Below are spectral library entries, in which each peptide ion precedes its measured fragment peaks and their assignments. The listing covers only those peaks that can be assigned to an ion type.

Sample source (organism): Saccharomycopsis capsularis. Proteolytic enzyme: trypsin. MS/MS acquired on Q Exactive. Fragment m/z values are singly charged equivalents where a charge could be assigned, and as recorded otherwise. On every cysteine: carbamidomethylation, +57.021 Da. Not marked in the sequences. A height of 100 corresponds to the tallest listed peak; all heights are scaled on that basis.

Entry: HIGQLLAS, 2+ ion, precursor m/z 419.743
101.07 5 imm Q
106.05 35 y(1)
110.07 38 imm H
159.08 16 y(2)-H2O
177.09 26 y(2)
218.62 6 b(4) 2+
223.15 22 a(2)
251.15 27 b(2)
299.17 9 internal IGQ
308.17 3 b(3)
412.25 3 internal IGQL
436.23 68 b(4)
521.31 27 a(5)
549.31 100 b(5)
662.39 21 b(6)
Reliability: 0.99

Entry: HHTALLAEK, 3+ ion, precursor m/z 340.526
102.05 13 imm E
110.07 68 imm H
129.10 74 y(1)-H2O
130.09 67 y(1)-NH3
138.07 14 b(2) 2+
147.11 87 y(1)
157.13 24 internal AL-CO
173.09 9 internal TA
179.58 12 b(3)-H2O 2+
185.13 22 internal AL
188.59 10 b(3) 2+
199.18 10 internal LL-CO
201.09 13 internal AE
224.11 9 b(4) 2+
227.18 8 internal LL
239.11 10 internal HT
247.13 9 a(2)
258.14 56 y(2)-H2O
275.12 100 b(2)
276.15 29 y(2)
310.15 10 internal HTA
347.19 75 y(3)
376.17 19 b(3)
429.20 20 b(4)-H2O
447.21 29 b(4)
460.27 41 y(4)
542.28 8 b(5)-H2O
560.29 21 b(5)
573.36 6 y(5)
Reliability: 0.99

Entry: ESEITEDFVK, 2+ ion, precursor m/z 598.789
102.06 56 a(1)
120.08 19 imm F
129.10 14 y(1)-H2O
130.09 12 y(1)-NH3
147.11 27 y(1)
189.09 21 a(2)
199.07 43 b(2)-H2O
217.08 27 b(2)
246.18 14 y(2)
328.11 31 b(3)-H2O
346.12 37 b(3)
392.14 6 internal EDF
393.25 15 y(3)
493.20 14 internal TEDF
508.28 17 y(4)
637.32 19 y(5)
720.35 6 y(6)-H2O
738.36 100 y(6)
851.45 28 y(7)
980.49 5 y(8)
Reliability: 0.99

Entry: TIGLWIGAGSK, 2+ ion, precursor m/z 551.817
129.10 3 y(1)-H2O
130.09 3 y(1)-NH3
143.12 7 internal IG-CO
147.11 4 y(1)
159.09 15 imm W
171.11 3 internal IG
187.14 100 a(2)
215.14 15 b(2)
234.14 3 y(2)
272.16 12 b(3)
291.17 5 y(3)
357.19 5 internal GLW
362.20 4 y(4)
419.22 22 y(5)
532.31 13 y(6)
718.38 13 y(7)
831.47 2 y(8)
888.49 31 y(9)
Reliability: 0.99